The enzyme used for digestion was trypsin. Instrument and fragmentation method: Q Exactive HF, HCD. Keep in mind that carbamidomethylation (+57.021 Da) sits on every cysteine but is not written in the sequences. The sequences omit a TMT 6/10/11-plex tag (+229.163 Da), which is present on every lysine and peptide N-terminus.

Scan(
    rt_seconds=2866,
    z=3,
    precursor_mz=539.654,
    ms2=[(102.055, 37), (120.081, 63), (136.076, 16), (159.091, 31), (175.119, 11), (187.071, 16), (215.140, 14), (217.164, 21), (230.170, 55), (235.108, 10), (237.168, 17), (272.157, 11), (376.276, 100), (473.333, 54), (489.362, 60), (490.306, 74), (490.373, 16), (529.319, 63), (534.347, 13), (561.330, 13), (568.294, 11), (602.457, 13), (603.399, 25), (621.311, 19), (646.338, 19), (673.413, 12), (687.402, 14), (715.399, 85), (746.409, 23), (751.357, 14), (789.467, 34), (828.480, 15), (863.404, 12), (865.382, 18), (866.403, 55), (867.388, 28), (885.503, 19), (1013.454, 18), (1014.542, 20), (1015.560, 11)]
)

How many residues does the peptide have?
The peptide is 10 residues long.

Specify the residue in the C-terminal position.
It is lysine (K).

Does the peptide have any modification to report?
No.

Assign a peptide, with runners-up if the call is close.
GLEWIGEINK
Estimated probability: 0.98

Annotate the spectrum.
376.276 -> y1 | 603.399 -> y3 | 789.467 -> y5 | 529.319 -> b3 | 715.399 -> b4 | 828.480 -> b5 | 885.503 -> b6 | 1014.542 -> b7 | 687.402 -> a4 | 102.055 -> imm(E) | 159.091 -> imm(W) | 230.170 -> intact tag

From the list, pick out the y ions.
y1, y3 and y5.